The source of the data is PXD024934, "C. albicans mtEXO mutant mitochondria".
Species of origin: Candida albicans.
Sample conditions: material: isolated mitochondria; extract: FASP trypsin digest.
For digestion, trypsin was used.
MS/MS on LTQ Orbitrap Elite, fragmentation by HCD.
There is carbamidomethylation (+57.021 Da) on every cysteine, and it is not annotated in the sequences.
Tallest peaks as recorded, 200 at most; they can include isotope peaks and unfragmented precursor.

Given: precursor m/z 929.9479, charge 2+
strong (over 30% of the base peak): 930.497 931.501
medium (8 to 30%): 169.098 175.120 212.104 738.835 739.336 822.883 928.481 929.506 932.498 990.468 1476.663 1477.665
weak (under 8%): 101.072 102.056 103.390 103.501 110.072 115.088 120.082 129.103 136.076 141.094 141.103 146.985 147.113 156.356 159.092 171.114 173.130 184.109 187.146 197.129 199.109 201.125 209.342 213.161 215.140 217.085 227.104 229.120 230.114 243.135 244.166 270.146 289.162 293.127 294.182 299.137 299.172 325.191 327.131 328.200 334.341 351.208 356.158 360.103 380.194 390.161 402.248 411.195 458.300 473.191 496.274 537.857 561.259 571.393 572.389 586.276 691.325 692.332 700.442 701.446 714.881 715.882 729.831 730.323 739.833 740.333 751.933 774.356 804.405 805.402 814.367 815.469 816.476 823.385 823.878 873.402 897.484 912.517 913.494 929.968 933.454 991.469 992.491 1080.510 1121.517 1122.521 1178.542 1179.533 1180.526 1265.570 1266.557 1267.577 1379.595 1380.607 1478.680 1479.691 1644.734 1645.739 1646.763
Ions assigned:
y1 +R 175.120
y2 +N 289.162
y3 +I 402.248
y5 +CE 691.325
y6 +I 804.405
y7 +E 933.454
y8 +G 990.468
y9 +M 1121.517
y9²⁺ 561.259
y10 +G 1178.542
y11 +S 1265.570
y12 +N 1379.595
y13 +P 1476.663
y13²⁺ 738.835
y14²⁺ +A 774.356
y15 +P 1644.734
y15²⁺ 822.883
y16²⁺ +T 873.402
b2 +IT 215.140
y13-H2O²⁺ 729.831
y13-NH3²⁺ 730.323
y15-NH3²⁺ 814.367
b2-H2O 197.129
b3-H2O 294.182
a2 187.146
int PA-CO 141.103
int PA 169.098
int TP-CO 171.114
int PN-CO 184.109
int TP 199.109
int PN 212.104
int EI 243.135
int TPA 270.146
int PNS 299.137
int PNSG 356.158
int PAPN 380.194
Imm-E 102.056
y5+i 692.332
y13²⁺+i 739.336
y13²⁺+2i 739.833
y13²⁺+3i 740.333
y6+i 805.402
y15²⁺+i 823.385
y8+i 991.469
y9+i 1122.521
y12+i 1380.607
y13+i 1477.665
y13+2i 1478.680
y13+3i 1479.691
y15+i 1645.739
What it could be: {"ITPAPNSGMGEICEINR": "99%"}
Modified residues: only the fixed ones
Theoretical neutral mass: 1857.8713 Da
Mass error: +5.3 ppm
Share of listed intensity explained: 42%
Source protein: Ion-transporting P-type ATPase (SPF1, Q59Q34)
Precursor neutral mass: 1857.881 Da